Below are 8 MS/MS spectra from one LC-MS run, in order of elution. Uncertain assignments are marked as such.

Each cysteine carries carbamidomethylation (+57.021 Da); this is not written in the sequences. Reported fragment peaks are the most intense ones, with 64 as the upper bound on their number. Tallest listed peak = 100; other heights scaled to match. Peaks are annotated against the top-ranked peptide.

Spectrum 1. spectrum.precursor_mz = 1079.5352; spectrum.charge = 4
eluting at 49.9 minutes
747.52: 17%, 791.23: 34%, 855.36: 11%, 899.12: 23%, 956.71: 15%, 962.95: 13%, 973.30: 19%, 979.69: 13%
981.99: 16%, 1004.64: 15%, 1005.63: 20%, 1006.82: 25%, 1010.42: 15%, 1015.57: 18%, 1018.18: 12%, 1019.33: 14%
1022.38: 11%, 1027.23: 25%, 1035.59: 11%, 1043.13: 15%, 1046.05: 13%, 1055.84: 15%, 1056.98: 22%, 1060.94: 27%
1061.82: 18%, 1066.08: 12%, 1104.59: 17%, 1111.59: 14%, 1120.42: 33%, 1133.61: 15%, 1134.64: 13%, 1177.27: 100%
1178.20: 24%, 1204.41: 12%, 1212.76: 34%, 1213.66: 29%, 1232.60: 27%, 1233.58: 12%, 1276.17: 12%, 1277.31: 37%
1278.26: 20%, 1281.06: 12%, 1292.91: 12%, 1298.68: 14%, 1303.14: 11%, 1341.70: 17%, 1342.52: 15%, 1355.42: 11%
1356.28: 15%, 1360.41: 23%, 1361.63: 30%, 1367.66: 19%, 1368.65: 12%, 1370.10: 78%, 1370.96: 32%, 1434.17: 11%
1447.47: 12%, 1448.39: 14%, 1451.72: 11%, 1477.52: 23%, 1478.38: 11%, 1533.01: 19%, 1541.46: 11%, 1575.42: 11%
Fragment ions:
mz,ion
791.23,y14^2+
899.12,y16^2+
1027.23,y18^2+
1120.42,y20^2+
1177.27,y21^2+
1212.76,y22^2+
1277.31,y23^2+
1341.70,y24^2+
1370.10,y25^2+
1434.17,y26^2+
747.52,b7
1004.64,b9
1133.61,b10
1232.60,b11
1303.14,b24^2+
1367.66,b25^2+
1134.64,b10 M+1
1233.58,b11 M+1
Best match: KPPVPLDWAEVQSQGEEANADQQSEPQLGLKDQQVLDVK with an M+1 precursor, toss-up or KPPVPLDWAEVQ[Deamidated]SQGEEANADQQSEPQLGLKDQQVLDVK, long shot or KPPVPLDWAEVQSQ[Deamidated]GEEANADQQSEPQLGLKDQQVLDVK, long shot
Neutral mass: 4314.112 Da (M+1 peak)

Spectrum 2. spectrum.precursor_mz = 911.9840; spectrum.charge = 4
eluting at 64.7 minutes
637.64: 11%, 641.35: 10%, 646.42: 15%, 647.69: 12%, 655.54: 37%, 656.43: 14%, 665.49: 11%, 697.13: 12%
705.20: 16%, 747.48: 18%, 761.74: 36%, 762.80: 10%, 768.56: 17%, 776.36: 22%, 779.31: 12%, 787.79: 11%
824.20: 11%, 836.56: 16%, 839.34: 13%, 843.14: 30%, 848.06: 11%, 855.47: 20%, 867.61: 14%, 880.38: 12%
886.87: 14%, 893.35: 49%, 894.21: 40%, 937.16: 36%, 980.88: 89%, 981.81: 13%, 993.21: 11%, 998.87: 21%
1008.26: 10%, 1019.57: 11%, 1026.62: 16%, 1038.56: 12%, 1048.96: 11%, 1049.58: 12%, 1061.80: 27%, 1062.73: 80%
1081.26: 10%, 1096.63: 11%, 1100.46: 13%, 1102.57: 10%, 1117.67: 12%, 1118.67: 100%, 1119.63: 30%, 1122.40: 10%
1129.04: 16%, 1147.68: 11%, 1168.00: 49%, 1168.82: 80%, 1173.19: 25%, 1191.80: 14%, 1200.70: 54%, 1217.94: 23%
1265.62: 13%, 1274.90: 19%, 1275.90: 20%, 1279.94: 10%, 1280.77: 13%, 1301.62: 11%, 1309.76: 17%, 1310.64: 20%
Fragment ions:
mz,ion
1117.67,y10
893.35,y15^2+
937.16,y16^2+
980.88,y17^2+
1118.67,y19^2+
1168.00,y20^2+
1217.94,y21^2+
1274.90,y22^2+
1096.63,b10
1309.76,b12
705.20,b13^2+
761.74,b14^2+
655.54,b6 or b12^2+
843.14,b15^2+ or b22^3+
Best match: KIKVSVEQIANVVLYSSDYYVKPVASEETQEK with an M+1 precursor, very likely
PTMs: none | Elemental formula: C164H263N39O54 | Neutral mass: 3643.907 Da (M+1 peak)

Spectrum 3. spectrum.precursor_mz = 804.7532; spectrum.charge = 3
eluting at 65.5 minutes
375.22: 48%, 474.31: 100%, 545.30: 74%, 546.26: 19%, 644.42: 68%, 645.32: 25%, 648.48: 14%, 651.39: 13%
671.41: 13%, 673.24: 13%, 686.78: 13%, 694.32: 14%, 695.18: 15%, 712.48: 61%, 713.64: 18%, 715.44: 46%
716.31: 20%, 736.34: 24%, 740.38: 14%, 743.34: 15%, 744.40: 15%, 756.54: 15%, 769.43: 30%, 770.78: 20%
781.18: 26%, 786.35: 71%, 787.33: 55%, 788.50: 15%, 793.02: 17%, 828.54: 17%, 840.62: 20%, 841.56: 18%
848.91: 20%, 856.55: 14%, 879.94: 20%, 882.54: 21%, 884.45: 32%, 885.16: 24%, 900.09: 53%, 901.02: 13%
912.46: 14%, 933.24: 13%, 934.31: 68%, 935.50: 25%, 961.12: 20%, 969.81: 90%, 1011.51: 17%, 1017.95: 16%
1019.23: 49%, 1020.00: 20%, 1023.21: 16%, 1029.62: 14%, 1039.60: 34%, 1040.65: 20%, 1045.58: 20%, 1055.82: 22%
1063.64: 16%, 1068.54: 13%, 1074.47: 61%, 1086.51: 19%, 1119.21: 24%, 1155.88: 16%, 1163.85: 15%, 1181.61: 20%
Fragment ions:
mz,ion
375.22,y3
474.31,y4
545.30,y5
644.42,y6
715.44,y7
828.54,y8
1086.51,y10
651.39,y13^2+
786.35,y16^2+
900.09,y18^2+
712.48,b6
1039.60,b9
1181.61,b11
848.91,b16^2+
884.45,b17^2+
934.31,b18^2+
969.81,b19^2+
1019.23,b20^2+
1119.21,b22^2+
1045.58,b21-H2O^2+
546.26,y5 M+1
645.32,y6 M+1
713.64,b6 M+1
716.31,y7 M+1
1040.65,b9 M+1
Best match: ELQELVQAQAASGEELAVAVAER with an M+1 precursor, near certain
PTMs: none | Elemental formula: C102H171N29O38 | Protein match: Retinaldehyde-binding protein 1 (Rlbp1, A6JC48) | Neutral mass: 2411.238 Da (M+1 peak)

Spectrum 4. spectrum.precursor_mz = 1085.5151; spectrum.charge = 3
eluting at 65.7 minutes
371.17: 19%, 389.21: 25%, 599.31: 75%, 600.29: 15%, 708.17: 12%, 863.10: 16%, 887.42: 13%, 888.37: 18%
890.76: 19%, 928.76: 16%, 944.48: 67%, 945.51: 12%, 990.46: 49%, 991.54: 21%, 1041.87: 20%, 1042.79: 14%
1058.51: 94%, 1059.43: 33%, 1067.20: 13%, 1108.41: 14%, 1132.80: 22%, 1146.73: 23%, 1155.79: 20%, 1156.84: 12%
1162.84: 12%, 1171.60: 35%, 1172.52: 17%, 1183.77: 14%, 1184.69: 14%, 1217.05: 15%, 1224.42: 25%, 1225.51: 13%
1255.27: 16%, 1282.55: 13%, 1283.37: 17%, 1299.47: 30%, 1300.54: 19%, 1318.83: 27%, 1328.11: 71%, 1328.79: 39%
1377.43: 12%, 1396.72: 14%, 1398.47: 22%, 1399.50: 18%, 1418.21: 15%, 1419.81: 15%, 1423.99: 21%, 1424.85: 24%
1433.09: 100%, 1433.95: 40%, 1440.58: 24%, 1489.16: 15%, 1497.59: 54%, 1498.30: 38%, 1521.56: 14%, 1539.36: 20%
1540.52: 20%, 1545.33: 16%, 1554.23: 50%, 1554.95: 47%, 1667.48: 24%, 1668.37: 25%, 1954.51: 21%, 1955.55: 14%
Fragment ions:
mz,ion
389.21,y3
599.31,y5
887.42,y7
944.48,y8
1058.51,y9
1171.60,y10
1132.80,y20^2+
990.46,b9
1224.42,b11
1440.58,b13
863.10,b16^2+
928.76,b17^2+
1041.87,b19^2+
1155.79,b21^2+
1328.11,b24^2+
1433.09,b26^2+
1497.59,b27^2+
1554.23,b28^2+
371.17,y3-H2O
1282.55,y11-NH3
1146.73,b21-H2O^2+
1545.33,b28-H2O^2+
1489.16,b27-NH3^2+ or b27-H2O^2+
600.29,y5 M+1
945.51,y8 M+1
991.54,b9 M+1
1059.43,y9 M+1
1172.52,y10 M+1
1225.51,b11 M+1
Best match: HGFETGDFVSFSEVQGMVQLNGCQPIEIK with an M+1 precursor, near certain
PTMs: only the fixed ones | Elemental formula: C143H217N37O46S2 | Protein match: Ubiquitin-like modifier-activating enzyme 1 (Uba1, Q5U300) | Neutral mass: 3253.523 Da (M+1 peak)

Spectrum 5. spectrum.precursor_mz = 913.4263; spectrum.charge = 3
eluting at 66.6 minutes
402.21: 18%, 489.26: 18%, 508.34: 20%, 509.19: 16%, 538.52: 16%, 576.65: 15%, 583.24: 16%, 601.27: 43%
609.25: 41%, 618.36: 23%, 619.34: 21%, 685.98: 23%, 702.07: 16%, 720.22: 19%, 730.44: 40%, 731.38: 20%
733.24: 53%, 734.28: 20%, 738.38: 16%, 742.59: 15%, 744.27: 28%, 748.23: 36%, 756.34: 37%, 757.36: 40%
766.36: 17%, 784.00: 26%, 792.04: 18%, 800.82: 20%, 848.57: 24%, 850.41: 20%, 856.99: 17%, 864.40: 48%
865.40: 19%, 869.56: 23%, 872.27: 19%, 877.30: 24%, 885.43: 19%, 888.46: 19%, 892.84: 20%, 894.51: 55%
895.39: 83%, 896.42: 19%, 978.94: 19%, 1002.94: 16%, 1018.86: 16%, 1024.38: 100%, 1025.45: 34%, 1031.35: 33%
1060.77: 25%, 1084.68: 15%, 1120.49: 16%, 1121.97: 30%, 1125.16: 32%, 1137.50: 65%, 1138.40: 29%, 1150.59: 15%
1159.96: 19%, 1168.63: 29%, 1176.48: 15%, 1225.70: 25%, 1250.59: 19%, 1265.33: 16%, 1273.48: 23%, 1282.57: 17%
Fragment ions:
mz,ion
402.21,y3
489.26,y4
618.36,y5
733.24,y6
864.40,y7
1024.38,y8
1137.50,y9
1250.59,y10
744.27,b12^2+
800.82,b13^2+
1002.94,b16^2+
1060.77,b17^2+
1125.16,b18^2+
1168.63,b19^2+
1225.70,b20^2+
792.04,b13-H2O^2+
848.57,b14-H2O^2+
734.28,y6 M+1
865.40,y7 M+1
1025.45,y8 M+1
1138.40,y9 M+1
Best match: QITREDFATFDYILCMDESNLR with an M+1 precursor, near certain
PTMs: only the fixed ones | Elemental formula: C118H181N31O40S2 | Neutral mass: 2737.257 Da (M+1 peak)

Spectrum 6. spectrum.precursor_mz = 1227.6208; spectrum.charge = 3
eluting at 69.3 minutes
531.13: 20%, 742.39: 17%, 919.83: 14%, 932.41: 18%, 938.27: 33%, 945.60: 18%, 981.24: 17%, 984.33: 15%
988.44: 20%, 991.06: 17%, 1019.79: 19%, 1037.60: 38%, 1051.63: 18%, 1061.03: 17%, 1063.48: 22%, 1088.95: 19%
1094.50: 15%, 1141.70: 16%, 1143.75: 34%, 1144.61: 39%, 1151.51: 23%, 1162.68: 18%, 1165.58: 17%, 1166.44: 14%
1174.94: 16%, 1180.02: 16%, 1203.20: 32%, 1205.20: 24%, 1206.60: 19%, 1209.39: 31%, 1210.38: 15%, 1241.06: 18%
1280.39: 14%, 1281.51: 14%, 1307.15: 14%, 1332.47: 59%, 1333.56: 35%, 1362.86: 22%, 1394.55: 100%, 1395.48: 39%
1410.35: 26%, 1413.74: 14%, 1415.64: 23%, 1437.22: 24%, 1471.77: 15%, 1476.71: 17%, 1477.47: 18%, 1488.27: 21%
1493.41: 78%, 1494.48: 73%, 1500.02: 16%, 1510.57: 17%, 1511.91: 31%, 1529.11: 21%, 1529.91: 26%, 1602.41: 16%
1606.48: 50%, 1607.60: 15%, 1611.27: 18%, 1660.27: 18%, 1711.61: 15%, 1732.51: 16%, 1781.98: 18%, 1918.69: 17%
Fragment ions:
mz,ion
938.27,y8
1280.39,y11
1394.55,y12
1606.48,y14
1174.94,y21^2+
1203.20,b12
1332.47,b13
1037.60,b20^2+
1143.75,b22^2+
1529.11,b29^2+
1660.27,b31^2+
988.44,b10 or b19^2+
1493.41,y13 or b28^2+
1281.51,y11 M+1
1333.56,b13 M+1
1395.48,y12 M+1
1607.60,y14 M+1
Best match: LAAAQADMESSKEPGLFDLVIVNDNLDEAYVTLK with an M+1 precursor, very likely
PTMs: none | Elemental formula: C162H259N39O56S | Protein match: Guanylate kinase (Guk1, A6HEY0) | Neutral mass: 3679.841 Da (M+1 peak)

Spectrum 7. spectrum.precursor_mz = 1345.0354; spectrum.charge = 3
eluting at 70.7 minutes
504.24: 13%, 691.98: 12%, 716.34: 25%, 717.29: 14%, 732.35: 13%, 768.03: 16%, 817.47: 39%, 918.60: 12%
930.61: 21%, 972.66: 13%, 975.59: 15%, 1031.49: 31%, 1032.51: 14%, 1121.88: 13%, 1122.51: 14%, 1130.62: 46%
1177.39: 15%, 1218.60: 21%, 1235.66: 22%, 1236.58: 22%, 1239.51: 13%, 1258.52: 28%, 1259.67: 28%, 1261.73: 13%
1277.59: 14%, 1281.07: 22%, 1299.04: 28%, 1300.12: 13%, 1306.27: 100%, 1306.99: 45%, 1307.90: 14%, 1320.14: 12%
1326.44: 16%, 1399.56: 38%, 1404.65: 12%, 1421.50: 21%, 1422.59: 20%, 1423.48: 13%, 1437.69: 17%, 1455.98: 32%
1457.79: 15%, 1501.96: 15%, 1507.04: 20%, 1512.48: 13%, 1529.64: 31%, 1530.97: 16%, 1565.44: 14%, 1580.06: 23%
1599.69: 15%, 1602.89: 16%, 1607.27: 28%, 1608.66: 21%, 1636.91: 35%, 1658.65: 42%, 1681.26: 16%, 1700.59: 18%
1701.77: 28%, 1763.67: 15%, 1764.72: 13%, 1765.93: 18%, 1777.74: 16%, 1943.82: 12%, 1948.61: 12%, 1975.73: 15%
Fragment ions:
mz,ion
716.34,y6
817.47,y7
930.61,y8
1031.49,y9
1130.62,y10
1658.65,y15
1943.82,y18
1121.88,y21^2+
1306.27,y24^2+
1399.56,y26^2+
1455.98,y27^2+
1529.64,y28^2+
1636.91,y30^2+
1701.77,y31^2+
975.59,b9
1122.51,b10
1235.66,b11
1501.96,b28^2+
1608.66,b30^2+
1218.60,b11-NH3
1404.65,b13-NH3
504.24,y4 or b5
972.66,y18^2+ or b18-H2O^2+
1177.39,y32^3+ or b33^3+
1258.52,y11 or y23^2+
717.29,y6 M+1
1032.51,y9 M+1
Best match: GLYGIKEDVFLSVPCILGQN[Deamidated]GISDVVKVTLTPDEEAR, likely
Neutral mass: 4032.084 Da

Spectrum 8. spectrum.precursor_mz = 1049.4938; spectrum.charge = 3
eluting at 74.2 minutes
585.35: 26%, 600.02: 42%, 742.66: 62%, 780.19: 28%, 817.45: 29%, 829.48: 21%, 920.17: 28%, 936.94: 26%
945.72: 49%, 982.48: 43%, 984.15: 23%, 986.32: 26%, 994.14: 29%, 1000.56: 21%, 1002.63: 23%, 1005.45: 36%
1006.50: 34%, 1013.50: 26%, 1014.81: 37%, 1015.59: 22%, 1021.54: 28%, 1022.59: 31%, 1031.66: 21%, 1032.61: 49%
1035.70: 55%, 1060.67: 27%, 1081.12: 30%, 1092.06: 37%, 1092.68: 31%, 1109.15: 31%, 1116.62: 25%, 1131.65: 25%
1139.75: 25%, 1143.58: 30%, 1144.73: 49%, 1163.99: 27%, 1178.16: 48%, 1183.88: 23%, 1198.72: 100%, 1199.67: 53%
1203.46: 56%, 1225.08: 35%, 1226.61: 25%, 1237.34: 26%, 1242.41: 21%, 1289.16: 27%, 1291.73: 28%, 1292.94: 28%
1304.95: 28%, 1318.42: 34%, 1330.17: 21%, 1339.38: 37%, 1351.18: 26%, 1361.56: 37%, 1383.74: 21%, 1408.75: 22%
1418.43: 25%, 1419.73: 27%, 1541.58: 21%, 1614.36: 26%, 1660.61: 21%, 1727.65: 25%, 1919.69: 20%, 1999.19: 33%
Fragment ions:
mz,ion
1198.72,y11
600.02,y11^2+
1361.56,y12
945.72,y18^2+
1143.58,b10
742.66,b14^2+
1408.75,b13-H2O
1199.67,y11 M+1
Best match: VMPYGMDAFMLGIGMLGYPGFQATTYASR with an M+1 precursor, toss-up
Neutral mass: 3145.460 Da (M+1 peak)

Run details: Taxon: Rattus norvegicus. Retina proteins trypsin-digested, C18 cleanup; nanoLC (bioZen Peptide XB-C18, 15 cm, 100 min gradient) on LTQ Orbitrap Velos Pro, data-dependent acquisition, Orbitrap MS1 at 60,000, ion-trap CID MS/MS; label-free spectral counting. Recorded for this sample: strain: Brown Norway; material: retina. Digestion protease: trypsin. Recorded on LTQ Orbitrap Velos. Expect fragment mass errors of up to 0.5 m/z.